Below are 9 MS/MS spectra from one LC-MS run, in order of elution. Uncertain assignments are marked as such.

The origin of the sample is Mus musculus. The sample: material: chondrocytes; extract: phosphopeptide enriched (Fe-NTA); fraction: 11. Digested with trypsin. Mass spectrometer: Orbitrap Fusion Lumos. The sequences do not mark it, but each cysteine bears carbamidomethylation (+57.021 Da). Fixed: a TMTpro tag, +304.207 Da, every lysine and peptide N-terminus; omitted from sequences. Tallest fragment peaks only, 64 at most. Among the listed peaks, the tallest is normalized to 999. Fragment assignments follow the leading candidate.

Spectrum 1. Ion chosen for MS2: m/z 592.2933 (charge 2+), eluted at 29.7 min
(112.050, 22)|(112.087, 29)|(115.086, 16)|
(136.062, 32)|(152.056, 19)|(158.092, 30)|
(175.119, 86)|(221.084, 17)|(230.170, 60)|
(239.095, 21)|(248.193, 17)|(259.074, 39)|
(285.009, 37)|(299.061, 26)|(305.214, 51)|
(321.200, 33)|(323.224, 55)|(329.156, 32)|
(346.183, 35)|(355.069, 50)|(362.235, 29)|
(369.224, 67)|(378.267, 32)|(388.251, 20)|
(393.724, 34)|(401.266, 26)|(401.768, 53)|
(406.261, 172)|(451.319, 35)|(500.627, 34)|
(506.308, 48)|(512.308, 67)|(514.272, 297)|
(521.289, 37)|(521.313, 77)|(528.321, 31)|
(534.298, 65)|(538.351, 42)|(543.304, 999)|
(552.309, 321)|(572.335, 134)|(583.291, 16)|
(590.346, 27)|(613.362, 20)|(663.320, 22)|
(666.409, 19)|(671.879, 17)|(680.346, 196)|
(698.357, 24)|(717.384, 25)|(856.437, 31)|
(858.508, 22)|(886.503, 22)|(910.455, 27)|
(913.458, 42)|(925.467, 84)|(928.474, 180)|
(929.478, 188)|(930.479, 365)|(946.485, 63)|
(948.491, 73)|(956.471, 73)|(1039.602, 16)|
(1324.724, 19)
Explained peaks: 175.119: y1 +R | 346.183: y4 +GGG | 514.272: y6 +PA | 406.261: b1 +T | 158.092: y1-NH3 | 329.156: y4-NH3 | 680.346: y8-H3PO4 | 572.335: b3-H3PO4 | 378.267: a1 | 543.304: prec-H3PO4++ | 583.291: prec-H2O++ | 112.087: immonium R-NH3 | 305.214: whole tag
Best match: TPS(+79.97)PAGGGR
Estimated probability: 99%

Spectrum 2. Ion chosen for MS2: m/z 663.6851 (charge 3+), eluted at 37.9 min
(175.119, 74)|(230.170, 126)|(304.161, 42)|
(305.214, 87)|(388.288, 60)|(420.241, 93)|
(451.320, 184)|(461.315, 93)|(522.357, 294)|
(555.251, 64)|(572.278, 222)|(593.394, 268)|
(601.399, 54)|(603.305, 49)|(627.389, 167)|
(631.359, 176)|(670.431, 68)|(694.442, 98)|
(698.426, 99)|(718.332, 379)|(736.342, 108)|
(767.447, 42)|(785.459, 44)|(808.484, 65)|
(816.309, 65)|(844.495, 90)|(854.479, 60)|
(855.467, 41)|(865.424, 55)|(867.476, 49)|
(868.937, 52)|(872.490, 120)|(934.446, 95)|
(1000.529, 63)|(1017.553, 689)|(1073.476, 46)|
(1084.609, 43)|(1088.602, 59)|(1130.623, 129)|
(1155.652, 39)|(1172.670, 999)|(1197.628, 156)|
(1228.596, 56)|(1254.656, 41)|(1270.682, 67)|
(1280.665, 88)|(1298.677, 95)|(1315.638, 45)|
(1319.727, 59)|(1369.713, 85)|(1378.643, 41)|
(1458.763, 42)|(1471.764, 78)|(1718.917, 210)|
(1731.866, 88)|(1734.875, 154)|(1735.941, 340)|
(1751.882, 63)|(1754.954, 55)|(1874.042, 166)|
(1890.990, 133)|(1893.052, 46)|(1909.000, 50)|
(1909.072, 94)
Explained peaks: 451.320: y1 +K | 522.357: y2 +A | 593.394: y3 +A | 694.442: y4 +T | 808.484: y5 +N | 461.315: b1 +R | 1088.602: y8-H3PO4 | 627.389: b3-H2O | 698.426: b4-H2O | 785.459: b5-H2O | 872.490: b6-H3PO4 | 1197.628: b9-H3PO4 | 1298.677: b10-H3PO4 | 1378.643: b10-H2O | 1369.713: b11-H3PO4 | 305.214: whole tag
Best match: RPSASS(+79.97)PNNTAAK
Estimated probability: 55%
Next best: RPS(+79.97)ASSPNNTAAK (confidence 30%); RPSAS(+79.97)SPNNTAAK (confidence 15%)

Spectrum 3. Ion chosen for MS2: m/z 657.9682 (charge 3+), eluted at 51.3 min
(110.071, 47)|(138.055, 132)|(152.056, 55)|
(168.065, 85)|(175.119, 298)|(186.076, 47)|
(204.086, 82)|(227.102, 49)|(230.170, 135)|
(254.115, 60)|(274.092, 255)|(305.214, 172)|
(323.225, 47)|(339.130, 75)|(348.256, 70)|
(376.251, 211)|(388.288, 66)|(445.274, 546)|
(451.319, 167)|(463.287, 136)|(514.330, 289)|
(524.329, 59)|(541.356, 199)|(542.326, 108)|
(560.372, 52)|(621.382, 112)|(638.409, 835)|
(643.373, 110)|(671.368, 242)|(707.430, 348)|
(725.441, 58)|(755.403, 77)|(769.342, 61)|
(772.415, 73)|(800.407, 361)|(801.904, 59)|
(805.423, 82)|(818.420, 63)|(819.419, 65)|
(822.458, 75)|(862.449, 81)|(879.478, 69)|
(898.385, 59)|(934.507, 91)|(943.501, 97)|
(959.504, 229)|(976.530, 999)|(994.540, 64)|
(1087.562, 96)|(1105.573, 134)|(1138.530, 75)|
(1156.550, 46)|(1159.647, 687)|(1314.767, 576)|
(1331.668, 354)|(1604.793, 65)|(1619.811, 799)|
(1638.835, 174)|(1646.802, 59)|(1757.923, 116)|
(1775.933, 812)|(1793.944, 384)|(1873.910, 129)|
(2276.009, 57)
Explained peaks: 175.119: y1 +R | 541.356: y4 +PLR | 638.409: y5 +P | 376.251: b1 +A | 769.342: b4 +S(+79.97)PE | 898.385: b5 +E | 524.329: y4-NH3 | 621.382: y5-NH3 | 707.430: y6-H3PO4 | 822.458: y7-H3PO4 | 879.478: y8-H3PO4 | 976.530: y9-H3PO4 | 1105.573: y10-H3PO4 | 1331.668: y12-H3PO4 | 445.274: b2-H3PO4 | 542.326: b3-H3PO4 | 671.368: b4-H3PO4 | 800.407: b5-H3PO4 | 348.256: a1 | 227.102: internal-PE | 305.214: whole tag
Best match: AS(+79.97)PEEPGDS(+79.97)PPLRR
Estimated probability: 99%

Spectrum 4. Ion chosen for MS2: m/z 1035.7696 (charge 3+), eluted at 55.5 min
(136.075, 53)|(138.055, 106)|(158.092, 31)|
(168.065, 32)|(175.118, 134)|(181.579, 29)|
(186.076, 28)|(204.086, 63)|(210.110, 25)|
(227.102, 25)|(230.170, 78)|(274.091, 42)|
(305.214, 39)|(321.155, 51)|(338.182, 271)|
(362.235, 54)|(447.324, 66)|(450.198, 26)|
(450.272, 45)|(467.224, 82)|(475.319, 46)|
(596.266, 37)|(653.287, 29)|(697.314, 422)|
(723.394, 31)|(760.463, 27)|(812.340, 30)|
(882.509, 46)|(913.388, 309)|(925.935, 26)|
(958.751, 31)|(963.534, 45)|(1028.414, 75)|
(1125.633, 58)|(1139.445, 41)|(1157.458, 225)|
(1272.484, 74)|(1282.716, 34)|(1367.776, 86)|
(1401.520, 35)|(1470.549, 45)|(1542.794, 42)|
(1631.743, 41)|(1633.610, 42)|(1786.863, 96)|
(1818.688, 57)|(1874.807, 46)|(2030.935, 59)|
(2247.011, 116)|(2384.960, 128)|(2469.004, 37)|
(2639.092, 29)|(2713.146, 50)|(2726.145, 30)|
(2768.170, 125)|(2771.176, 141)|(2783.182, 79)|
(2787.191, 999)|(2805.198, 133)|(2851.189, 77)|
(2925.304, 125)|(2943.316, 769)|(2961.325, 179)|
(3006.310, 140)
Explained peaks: 175.118: y1 +R | 338.182: y2 +Y | 467.224: y3 +E | 596.266: y4 +E | 697.314: y5 +T | 812.340: y6 +D | 913.388: y7 +T | 1028.414: y8 +D | 1157.458: y9 +E | 1272.484: y10 +D | 1401.520: y11 +E | 362.235: b1 +G | 475.319: b2 +L | 963.534: b7 | 2639.092: b21 | 158.092: y1-NH3 | 321.155: y2-NH3 | 450.198: y3-NH3 | 1139.445: y9-H2O | 1470.549: y12-H3PO4 | 1633.610: y13-H3PO4 | 1818.688: y15-H3PO4 | 1125.633: b9-CH4SO | 925.935: b15-H3PO4++ | 447.324: a2 | 136.075: immonium Y | 305.214: whole tag
Best match: GLM(+15.99)AGGRPEGQYS(+79.97)EDEDTDTEEYR
Estimated probability: 99%

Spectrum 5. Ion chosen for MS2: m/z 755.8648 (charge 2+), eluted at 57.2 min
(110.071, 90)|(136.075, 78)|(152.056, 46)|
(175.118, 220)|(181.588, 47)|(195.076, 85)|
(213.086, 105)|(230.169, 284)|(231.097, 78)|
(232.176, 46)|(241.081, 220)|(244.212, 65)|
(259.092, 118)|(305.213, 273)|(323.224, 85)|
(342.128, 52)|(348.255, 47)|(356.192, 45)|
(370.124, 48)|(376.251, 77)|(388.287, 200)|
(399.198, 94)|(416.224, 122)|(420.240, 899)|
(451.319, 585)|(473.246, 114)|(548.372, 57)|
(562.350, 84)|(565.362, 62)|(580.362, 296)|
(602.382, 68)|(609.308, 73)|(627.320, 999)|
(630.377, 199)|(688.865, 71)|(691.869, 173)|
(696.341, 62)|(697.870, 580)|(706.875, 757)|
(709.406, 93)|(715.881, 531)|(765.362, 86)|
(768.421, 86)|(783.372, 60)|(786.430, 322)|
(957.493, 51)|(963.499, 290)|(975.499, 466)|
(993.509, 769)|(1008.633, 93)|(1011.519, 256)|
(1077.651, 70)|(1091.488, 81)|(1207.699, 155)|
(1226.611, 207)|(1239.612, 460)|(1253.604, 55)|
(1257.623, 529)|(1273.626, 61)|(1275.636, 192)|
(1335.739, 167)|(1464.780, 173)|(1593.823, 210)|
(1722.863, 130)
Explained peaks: 175.118: y1 +R | 416.224: y4 +PGS | 473.246: y5 +G | 627.320: y7 +PG | 1091.488: y11 | 420.240: b1 +D | 630.377: b3 +PL | 399.198: y4-NH3 | 609.308: y7-H2O | 696.341: y8-H3PO4 | 783.372: y9-H3PO4 | 993.509: y11-H3PO4 | 786.430: b5-H3PO4 | 602.382: a3 | 706.875: prec-H3PO4++ | 305.213: whole tag
Best match: DPLSS(+79.97)PGGPGSR
Estimated probability: 98%

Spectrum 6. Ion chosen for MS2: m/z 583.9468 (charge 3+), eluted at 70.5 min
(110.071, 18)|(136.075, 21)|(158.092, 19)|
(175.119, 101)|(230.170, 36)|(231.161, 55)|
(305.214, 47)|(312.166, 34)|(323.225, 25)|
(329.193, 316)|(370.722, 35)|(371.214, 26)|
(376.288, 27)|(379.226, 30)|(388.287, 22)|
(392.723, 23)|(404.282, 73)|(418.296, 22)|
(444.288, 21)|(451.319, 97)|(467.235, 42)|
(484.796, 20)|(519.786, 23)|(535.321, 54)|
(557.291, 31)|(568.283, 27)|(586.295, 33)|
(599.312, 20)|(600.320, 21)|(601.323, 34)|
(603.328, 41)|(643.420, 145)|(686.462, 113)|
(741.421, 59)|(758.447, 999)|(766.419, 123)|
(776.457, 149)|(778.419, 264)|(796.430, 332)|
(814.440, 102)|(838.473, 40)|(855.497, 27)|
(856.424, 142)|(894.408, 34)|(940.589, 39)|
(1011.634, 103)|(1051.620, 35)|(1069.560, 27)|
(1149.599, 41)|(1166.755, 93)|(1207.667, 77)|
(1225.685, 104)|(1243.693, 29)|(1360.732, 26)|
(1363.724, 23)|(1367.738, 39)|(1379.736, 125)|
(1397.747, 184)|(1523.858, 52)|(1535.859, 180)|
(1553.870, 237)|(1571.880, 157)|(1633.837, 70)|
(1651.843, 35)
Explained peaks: 175.119: y1 +R | 329.193: y3 +PG | 894.408: y8 | 231.161: b1++ +R | 856.424: b4 +IS(+79.97)D | 158.092: y1-NH3 | 312.166: y3-NH3 | 586.295: y6-H3PO4 | 796.430: y8-H3PO4 | 643.420: b3-H3PO4 | 758.447: b4-H3PO4 | 855.497: b5-H3PO4 | 484.796: b6-H3PO4++ | 1149.599: b7-H2O | 535.321: b7-H3PO4++ | 305.214: whole tag
Best match: RIS(+79.97)DPLTSS(+79.97)PGR
Estimated probability: 80%
Next best: RIS(+79.97)DPLTS(+79.97)SPGR (confidence 10%); RIS(+79.97)DPLT(+79.97)SSPGR (confidence 5%)

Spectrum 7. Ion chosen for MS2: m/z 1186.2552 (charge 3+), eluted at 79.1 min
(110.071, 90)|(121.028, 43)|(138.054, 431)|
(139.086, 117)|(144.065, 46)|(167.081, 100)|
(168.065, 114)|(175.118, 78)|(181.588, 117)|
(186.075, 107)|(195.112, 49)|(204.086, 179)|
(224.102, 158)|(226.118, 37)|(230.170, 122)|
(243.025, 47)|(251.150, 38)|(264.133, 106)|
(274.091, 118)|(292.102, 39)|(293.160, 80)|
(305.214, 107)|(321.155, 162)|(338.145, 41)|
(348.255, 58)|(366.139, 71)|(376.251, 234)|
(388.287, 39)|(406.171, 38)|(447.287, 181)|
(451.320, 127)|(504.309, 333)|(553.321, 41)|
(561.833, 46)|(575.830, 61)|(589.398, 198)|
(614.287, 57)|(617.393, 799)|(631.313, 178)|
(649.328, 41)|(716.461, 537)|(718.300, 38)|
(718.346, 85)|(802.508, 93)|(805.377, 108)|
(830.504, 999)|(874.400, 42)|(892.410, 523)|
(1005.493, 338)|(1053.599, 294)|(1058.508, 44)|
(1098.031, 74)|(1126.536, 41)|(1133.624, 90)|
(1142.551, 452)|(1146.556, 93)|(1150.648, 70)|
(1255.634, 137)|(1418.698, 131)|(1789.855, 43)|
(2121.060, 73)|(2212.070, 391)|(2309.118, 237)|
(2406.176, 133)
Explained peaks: 175.118: y1 +R | 631.313: y6 | 718.346: y7 +S | 805.377: y8 +S | 892.410: y9 +S | 1005.493: y10 +I | 1142.551: y11 +H | 1255.634: y12 +I | 1418.698: y13 +Y | 2212.070: y20 | 2309.118: y21 +P | 2406.176: y22 +P | 376.251: b1 +A | 447.287: b2 +A | 504.309: b3 +G | 617.393: b4 +L | 716.461: b5 +V | 830.504: b6 +N | 614.287: y6-NH3 | 874.400: y9-H2O | 1098.031: y20-NH3++ | 1146.556: y21-NH3++ | 1053.599: b9-H3PO4 | 1150.648: b10-H3PO4 | 348.255: a1 | 589.398: a4 | 802.508: a6 | 195.112: internal-PP | 226.118: internal-PQ | 251.150: internal-IH | 406.171: internal-NQY | 649.328: internal-PPPTQQ | 110.071: immonium H | 305.214: whole tag
Best match: AAGLVNPGS(+79.97)PPPPTQQNQYIHISSSPQSSGR
Estimated probability: 99%

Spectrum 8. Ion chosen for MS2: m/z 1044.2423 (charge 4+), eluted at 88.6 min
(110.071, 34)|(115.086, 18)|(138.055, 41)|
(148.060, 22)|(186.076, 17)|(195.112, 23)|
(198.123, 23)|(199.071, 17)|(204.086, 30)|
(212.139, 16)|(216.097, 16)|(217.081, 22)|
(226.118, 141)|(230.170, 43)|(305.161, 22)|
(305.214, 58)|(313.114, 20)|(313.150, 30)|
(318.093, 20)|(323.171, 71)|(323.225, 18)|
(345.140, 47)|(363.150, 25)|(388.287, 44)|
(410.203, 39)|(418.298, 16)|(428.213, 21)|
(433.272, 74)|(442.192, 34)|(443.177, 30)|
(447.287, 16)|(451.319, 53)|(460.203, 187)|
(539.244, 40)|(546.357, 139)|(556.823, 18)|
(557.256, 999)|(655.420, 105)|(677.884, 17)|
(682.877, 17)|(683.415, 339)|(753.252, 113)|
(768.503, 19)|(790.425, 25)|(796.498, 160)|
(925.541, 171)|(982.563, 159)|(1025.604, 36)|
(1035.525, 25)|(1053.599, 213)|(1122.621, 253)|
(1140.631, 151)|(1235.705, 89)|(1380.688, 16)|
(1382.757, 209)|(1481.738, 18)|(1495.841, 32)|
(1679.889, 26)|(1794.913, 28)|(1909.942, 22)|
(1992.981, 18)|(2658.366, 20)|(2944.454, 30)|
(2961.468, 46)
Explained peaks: 148.060: y1 +E | 363.150: y3 +QS | 460.203: y4 +P | 557.256: y5 +P | 433.272: b1 +Q | 546.357: b2 +L | 683.415: b3 +H | 796.498: b4 +I | 925.541: b5 +E | 982.563: b6 +G | 1053.599: b7 +A | 1140.631: b8 +S | 1382.757: b10 +LE | 1495.841: b11 +L | 217.081: y2-H2O | 345.140: y3-H2O | 442.192: y4-H2O | 443.177: y4-NH3 | 539.244: y5-H2O | 1122.621: b8-H2O | 1235.705: b9-H2O | 682.877: b10-H2O++ | 1679.889: b13-H3PO4 | 1794.913: b14-H3PO4 | 1909.942: b15-H3PO4 | 1481.738: b22-H3PO4++ | 655.420: a3 | 768.503: a4 | 1025.604: a7 | 195.112: internal-PP | 198.123: internal-QP-CO | 216.097: internal-QS | 226.118: internal-QP | 313.150: internal-PQS | 323.171: internal-QPP | 410.203: internal-PPQS | 110.071: immonium H | 305.214: whole tag
Best match: QLHIEGASLELS(+79.97)DDDTESKTSDVNDTQPPQSE
Estimated probability: 85%
Next best: other (confidence 15%)

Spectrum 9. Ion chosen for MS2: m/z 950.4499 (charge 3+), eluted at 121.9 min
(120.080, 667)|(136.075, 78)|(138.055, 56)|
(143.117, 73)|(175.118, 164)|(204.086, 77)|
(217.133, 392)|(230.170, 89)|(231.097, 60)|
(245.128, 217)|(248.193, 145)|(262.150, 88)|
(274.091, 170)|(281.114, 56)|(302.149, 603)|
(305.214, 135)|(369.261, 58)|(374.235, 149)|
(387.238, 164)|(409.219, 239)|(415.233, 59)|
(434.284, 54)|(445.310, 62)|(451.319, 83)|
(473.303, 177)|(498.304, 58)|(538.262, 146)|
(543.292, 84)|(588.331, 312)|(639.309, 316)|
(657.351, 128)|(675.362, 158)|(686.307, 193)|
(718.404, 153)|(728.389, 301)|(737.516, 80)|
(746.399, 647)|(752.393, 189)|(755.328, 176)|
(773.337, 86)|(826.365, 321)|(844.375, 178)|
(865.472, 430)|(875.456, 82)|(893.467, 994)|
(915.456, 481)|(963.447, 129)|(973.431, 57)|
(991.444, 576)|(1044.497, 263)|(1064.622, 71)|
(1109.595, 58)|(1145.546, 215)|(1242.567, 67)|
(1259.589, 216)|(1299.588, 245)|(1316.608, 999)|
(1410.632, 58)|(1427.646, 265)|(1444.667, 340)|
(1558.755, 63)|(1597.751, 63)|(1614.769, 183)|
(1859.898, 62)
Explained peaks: 175.118: y1 +R | 262.150: y2 +S | 409.219: y3 +F | 538.262: y4 +E | 639.309: y5 +T | 752.393: y6 +L | 915.456: y7 +Y | 1044.497: y8 +E | 1145.546: y9 +T | 1259.589: y10 +N | 1316.608: y11 +G | 1444.667: y12 +Q | 1614.769: y14 +GL | 686.307: b3 +S(+79.97)VD | 773.337: b4 +S | 844.375: b5 +A | 991.444: b6 +F | 1242.567: y10-NH3 | 1299.588: y11-NH3 | 1427.646: y12-NH3 | 1597.751: y14-NH3 | 473.303: b2-H3PO4 | 588.331: b3-H3PO4 | 675.362: b4-H3PO4 | 755.328: b4-H2O | 746.399: b5-H3PO4 | 826.365: b5-H2O | 893.467: b6-H3PO4 | 973.431: b6-H2O | 963.447: a6 | 217.133: internal-FP-CO | 231.097: internal-TE | 245.128: internal-FP | 302.149: internal-PFG | 415.233: internal-PFGL | 543.292: internal-PFGLQ | 120.080: immonium F | 136.075: immonium Y | 305.214: whole tag
Best match: S(+79.97)VDSAFPFGLQGNTEYLTEFSR
Estimated probability: 99%